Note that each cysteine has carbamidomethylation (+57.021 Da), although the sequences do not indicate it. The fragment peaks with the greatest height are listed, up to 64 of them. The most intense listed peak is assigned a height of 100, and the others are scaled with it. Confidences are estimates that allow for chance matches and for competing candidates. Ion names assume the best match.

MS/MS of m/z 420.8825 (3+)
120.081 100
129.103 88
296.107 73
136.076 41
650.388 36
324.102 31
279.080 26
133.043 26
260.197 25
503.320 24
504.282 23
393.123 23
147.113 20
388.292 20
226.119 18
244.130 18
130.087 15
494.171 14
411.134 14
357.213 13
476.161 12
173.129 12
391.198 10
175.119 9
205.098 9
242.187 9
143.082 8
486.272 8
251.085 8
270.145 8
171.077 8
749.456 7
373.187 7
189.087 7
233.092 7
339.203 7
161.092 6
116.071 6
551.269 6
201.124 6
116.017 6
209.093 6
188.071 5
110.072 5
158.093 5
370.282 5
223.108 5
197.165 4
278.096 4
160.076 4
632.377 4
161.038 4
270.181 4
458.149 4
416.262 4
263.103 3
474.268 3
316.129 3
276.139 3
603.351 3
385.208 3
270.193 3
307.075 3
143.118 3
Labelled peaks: {"147.11": "y1", "260.20": "y2", "388.29": "y3", "503.32": "y4", "650.39": "y5", "749.46": "y6", "324.10": "b2", "411.13": "b3", "129.10": "y1-18", "130.09": "y1-17", "242.19": "y2-18", "370.28": "y3-18", "632.38": "y5-18", "393.12": "b3-18", "494.17": "b4-18", "133.04": "a1", "296.11": "a2", "161.09": "internal-ST-28", "171.08": "internal-ST-18", "173.13": "internal-TV-28", "189.09": "internal-ST", "201.12": "internal-TV", "244.13": "internal-DK", "263.10": "internal-FD", "357.21": "internal-DKL", "391.20": "internal-FDK", "504.28": "internal-FDKL", "120.08": "imm. F", "136.08": "imm. Y"}
Assignment: CYSTVFDKLK, probability 0.99
Modified residues: only the fixed ones | Calculated mass: 1259.6220 Da | Share of listed intensity explained: 75% | Backbone bonds with an ion: 8 of 9 | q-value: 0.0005 | Cleavage: one end was not made by the enzyme | Residues the ladder does not order: C1-Y2

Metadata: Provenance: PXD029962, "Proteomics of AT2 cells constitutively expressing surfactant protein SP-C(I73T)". The material is from Mus musculus. The sample: strain: C57BL/6J; material: isolated lung alveolar type 2 cells; genotype: wild type (WT/CreERT). The peptides result from digestion with trypsin. Instrument: Q Exactive HF (fragmentation by HCD).